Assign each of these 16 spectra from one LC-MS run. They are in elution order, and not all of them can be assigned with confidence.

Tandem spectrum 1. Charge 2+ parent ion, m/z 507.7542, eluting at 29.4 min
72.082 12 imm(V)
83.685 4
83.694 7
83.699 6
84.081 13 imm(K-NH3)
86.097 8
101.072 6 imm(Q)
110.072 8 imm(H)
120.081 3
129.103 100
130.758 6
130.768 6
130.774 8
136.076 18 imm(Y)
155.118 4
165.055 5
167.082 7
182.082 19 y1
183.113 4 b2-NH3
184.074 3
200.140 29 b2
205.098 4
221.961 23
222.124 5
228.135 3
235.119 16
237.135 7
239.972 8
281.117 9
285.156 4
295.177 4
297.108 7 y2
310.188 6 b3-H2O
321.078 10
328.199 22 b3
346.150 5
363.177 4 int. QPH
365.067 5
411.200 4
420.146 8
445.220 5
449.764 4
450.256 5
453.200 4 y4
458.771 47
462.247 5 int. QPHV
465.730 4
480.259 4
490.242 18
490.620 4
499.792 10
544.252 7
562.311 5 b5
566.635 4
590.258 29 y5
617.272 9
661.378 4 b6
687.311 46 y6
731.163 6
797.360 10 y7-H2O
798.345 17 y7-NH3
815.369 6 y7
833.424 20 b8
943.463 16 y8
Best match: AKQPHVGDY
Conf.: confident

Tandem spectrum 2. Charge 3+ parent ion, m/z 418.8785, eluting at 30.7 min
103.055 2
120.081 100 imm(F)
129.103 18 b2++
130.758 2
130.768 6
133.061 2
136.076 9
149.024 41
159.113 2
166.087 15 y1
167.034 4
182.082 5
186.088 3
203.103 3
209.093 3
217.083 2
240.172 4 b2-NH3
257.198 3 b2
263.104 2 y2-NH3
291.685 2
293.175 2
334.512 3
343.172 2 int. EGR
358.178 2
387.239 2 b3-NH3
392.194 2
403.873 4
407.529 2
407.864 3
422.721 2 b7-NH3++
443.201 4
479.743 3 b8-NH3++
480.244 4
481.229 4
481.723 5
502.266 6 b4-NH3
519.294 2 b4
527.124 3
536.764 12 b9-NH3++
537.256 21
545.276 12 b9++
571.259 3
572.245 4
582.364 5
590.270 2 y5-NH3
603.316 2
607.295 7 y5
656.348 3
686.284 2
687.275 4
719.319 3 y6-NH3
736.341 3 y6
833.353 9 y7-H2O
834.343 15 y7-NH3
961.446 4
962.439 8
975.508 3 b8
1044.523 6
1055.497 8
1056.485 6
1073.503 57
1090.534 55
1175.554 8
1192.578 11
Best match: KKFDEGRNNF
Conf.: confident

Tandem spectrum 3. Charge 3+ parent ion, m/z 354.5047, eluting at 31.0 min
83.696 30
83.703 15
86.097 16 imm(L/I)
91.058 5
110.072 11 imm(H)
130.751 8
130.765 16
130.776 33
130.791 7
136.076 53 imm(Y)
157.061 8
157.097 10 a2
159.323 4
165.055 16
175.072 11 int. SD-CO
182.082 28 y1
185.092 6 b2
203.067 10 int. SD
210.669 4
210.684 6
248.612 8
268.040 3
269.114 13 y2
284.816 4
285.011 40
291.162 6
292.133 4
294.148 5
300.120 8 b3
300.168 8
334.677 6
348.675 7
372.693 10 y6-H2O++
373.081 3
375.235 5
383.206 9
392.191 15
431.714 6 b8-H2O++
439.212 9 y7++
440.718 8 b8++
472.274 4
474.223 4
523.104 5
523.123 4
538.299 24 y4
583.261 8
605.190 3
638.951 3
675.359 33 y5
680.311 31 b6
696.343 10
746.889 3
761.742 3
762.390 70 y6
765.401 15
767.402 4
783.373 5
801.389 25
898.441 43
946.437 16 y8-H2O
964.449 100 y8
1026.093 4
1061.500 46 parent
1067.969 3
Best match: PSDSHRLSY
Conf.: confident

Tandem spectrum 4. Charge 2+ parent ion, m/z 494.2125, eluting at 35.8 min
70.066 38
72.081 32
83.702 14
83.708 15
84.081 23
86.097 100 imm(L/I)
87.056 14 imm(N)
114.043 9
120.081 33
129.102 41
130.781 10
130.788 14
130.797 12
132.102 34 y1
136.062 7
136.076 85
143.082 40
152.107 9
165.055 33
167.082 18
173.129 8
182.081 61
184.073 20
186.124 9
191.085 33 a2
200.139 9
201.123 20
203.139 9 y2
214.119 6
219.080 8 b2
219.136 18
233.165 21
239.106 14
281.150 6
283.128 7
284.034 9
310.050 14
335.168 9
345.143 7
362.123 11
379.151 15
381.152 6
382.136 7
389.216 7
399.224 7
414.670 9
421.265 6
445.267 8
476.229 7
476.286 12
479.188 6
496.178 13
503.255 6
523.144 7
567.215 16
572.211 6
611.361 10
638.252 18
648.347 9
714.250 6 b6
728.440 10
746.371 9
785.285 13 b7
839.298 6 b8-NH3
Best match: SMDEHNAAL
Conf.: fairly confident

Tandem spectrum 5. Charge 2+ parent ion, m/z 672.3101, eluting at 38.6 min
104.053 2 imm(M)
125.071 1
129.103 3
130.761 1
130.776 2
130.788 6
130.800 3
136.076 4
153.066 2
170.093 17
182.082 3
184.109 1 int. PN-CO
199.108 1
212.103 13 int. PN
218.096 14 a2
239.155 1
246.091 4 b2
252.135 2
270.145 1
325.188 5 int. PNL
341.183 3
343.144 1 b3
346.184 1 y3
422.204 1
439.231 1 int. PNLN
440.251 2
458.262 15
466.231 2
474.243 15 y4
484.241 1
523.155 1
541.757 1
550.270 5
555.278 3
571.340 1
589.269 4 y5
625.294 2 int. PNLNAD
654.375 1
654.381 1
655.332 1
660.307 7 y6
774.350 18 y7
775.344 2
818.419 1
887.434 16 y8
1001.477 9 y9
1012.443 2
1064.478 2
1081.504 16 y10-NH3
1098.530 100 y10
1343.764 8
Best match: NMPNLNADQRNG
Conf.: confident

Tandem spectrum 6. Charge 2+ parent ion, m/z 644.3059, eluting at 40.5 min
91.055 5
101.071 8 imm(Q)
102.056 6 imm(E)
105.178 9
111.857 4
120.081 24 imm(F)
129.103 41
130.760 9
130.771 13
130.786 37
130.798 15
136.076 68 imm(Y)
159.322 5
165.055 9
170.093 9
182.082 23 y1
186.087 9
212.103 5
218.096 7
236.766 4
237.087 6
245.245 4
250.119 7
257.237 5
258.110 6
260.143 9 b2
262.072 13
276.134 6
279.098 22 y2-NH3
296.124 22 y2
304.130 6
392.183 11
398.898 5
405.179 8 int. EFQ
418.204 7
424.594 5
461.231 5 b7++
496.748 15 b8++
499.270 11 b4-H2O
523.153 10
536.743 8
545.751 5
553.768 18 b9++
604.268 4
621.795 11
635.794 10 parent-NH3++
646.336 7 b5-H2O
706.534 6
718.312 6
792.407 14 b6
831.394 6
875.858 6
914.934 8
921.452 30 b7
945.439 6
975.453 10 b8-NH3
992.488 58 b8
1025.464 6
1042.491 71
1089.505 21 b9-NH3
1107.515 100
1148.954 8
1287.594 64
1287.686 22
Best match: KMKEFQEANY
Conf.: confident

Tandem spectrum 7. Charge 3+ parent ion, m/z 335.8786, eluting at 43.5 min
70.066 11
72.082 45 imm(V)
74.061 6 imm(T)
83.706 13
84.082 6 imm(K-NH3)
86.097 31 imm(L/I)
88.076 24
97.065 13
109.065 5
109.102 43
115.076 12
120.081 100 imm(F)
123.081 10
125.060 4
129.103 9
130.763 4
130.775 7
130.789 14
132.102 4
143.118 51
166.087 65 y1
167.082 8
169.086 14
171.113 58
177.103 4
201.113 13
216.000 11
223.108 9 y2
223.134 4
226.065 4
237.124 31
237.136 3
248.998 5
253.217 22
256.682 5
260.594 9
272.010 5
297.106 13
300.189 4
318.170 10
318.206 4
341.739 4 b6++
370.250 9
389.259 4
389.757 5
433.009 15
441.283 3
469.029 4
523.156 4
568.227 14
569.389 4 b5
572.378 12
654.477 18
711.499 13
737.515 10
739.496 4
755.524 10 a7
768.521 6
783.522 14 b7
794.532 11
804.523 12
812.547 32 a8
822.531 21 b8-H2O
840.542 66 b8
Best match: RKKVGLTGF
Conf.: confident

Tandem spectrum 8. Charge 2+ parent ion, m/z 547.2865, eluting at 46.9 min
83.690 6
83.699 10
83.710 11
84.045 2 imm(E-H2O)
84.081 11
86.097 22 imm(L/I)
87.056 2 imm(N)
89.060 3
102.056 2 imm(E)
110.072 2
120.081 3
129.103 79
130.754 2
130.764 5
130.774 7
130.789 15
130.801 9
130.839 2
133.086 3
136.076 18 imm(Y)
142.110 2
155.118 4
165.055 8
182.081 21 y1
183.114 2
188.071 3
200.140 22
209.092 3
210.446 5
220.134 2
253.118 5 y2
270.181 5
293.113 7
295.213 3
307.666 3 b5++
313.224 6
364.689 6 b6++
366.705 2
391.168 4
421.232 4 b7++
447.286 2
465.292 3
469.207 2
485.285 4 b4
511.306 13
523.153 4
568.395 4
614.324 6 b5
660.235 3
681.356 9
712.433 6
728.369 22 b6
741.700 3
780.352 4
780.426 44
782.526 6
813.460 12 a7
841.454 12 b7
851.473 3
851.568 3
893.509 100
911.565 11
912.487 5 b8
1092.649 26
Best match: RSLQENIAY
Conf.: confident

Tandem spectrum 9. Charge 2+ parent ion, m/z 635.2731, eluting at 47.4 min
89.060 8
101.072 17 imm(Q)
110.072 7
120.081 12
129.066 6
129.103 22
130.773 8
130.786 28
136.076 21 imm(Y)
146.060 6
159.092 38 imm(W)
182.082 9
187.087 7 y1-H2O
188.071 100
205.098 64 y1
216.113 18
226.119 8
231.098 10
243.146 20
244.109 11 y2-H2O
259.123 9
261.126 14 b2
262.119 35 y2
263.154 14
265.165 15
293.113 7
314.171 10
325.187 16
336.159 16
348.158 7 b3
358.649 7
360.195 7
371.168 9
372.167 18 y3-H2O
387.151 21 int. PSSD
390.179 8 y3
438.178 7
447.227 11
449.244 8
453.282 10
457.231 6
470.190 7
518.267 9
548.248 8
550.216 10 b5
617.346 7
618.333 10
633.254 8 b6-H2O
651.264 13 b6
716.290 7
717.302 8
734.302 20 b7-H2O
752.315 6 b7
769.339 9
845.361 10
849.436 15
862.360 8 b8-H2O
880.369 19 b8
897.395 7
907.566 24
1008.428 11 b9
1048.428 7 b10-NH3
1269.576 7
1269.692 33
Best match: YPSSDTTQQGW
Conf.: confident

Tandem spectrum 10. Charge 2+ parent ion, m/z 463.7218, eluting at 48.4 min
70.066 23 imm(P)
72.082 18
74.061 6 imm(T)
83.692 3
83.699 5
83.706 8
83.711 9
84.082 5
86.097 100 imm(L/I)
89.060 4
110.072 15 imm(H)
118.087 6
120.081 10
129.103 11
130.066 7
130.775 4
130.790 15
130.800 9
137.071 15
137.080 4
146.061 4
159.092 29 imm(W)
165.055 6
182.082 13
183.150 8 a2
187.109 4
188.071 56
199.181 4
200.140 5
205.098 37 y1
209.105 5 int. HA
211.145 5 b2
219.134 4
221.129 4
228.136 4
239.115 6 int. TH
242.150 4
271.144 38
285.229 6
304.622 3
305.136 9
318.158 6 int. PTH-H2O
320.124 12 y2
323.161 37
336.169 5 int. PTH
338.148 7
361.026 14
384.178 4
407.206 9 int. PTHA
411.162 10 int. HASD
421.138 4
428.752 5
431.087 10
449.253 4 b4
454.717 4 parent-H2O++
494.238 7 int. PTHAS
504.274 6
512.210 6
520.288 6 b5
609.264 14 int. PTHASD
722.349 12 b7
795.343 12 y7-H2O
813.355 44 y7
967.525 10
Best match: LPTHASDW
Conf.: fairly confident
Other possibilities: INEHLDW - doubtful
More than one sequence is compatible with the scan.

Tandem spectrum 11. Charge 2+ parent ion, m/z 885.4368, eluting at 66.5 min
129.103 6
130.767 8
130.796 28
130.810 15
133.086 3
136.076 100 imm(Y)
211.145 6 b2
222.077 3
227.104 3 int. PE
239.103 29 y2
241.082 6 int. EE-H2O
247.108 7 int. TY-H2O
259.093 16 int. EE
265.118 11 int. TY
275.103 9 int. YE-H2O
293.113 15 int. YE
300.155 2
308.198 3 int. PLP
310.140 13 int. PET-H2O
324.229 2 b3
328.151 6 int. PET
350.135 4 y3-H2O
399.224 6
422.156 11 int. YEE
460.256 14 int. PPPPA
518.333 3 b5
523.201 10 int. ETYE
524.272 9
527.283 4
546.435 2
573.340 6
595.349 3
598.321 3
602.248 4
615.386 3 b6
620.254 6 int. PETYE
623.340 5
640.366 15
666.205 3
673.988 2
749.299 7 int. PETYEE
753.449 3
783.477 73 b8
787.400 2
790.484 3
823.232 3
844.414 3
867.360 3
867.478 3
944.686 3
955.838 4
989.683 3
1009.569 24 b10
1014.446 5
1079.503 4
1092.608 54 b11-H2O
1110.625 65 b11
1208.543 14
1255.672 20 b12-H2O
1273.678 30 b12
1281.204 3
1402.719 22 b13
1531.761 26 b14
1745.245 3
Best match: IPLPPPPAPETYEEYG
Conf.: fairly confident

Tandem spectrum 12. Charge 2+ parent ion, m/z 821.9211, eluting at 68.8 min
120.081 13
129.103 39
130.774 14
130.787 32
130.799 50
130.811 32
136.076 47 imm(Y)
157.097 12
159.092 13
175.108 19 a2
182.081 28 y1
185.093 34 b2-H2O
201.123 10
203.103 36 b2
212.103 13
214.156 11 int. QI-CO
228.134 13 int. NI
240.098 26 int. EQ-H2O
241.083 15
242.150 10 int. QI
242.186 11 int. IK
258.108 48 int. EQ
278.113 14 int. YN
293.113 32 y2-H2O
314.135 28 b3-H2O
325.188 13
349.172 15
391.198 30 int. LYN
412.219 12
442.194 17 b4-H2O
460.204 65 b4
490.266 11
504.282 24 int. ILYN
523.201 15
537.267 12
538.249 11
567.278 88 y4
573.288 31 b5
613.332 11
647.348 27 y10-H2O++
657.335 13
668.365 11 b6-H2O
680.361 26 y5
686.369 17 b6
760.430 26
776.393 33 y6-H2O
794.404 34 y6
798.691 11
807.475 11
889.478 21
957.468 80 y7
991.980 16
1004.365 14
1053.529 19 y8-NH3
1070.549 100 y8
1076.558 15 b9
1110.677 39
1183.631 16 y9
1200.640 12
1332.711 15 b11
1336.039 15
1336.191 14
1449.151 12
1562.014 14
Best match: TTEQILYNIKQEY
Conf.: confident

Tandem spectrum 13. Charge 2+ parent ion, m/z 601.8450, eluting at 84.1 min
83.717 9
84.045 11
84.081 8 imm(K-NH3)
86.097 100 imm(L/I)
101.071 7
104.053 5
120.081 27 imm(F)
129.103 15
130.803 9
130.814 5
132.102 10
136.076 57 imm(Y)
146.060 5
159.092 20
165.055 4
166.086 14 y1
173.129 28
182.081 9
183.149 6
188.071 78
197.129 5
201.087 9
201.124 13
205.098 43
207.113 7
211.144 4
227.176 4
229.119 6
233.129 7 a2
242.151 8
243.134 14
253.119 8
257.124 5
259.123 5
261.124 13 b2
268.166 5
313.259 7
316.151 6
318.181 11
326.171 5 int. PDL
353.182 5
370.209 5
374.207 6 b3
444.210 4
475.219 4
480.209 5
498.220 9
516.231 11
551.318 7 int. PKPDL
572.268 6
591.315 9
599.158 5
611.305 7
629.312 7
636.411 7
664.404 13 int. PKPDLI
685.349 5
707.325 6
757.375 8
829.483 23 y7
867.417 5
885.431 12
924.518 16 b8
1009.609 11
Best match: YPIPKPDLIF
Conf.: fairly confident

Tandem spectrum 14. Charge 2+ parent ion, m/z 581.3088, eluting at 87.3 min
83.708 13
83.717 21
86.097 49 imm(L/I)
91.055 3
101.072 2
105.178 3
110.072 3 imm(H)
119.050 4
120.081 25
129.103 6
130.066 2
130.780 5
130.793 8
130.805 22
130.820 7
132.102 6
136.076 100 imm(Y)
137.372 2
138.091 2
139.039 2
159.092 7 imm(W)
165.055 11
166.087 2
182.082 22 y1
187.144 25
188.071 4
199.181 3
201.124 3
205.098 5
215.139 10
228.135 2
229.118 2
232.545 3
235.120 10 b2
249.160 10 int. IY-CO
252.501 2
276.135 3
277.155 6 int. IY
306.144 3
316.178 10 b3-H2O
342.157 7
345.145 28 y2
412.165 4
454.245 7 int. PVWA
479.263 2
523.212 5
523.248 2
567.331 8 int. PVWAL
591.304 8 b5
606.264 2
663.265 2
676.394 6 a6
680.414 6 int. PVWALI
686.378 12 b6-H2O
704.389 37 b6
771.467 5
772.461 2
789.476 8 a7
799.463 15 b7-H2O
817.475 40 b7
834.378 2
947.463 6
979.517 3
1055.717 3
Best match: HPVWALIYY
Conf.: confident

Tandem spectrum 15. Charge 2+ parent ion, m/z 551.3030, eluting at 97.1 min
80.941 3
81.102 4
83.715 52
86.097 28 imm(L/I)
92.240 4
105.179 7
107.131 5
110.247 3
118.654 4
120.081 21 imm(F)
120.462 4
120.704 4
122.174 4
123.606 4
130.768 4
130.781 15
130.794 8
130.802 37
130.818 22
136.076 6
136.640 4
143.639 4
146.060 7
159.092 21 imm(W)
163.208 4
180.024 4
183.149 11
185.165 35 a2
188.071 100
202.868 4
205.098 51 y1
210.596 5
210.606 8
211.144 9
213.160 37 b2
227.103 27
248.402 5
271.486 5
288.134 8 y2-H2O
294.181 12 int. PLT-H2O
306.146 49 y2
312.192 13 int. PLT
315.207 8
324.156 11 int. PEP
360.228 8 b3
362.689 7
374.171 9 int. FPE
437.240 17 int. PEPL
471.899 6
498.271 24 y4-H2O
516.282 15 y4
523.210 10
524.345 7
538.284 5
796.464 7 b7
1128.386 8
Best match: VLFPEPLTW
Conf.: confident

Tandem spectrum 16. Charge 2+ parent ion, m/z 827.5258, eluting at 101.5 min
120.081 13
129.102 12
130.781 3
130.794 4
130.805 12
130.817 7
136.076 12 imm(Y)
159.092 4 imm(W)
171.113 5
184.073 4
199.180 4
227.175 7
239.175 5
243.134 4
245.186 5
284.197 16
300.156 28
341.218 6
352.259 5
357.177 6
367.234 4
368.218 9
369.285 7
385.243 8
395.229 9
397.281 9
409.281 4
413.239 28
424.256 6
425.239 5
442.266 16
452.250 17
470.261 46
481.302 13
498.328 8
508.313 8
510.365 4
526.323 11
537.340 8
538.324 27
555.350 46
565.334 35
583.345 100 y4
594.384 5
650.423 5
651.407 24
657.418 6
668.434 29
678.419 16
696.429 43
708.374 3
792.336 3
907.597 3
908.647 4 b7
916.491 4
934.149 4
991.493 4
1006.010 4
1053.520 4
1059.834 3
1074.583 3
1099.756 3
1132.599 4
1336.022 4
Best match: KKIIRRLYLKWH
Conf.: tentative

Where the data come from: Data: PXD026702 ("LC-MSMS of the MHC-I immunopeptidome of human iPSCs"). The origin of the sample is Homo sapiens. Experimental condition: strain: Fibro-iPSC; material: cells; treatment: interferon gamma; dose: 40 ng/mL; time: 72 hours; extract: MHC class I immunoprecipitation (W6/32). Sample preparation did not include digestion with a protease. Measured on Q Exactive HF.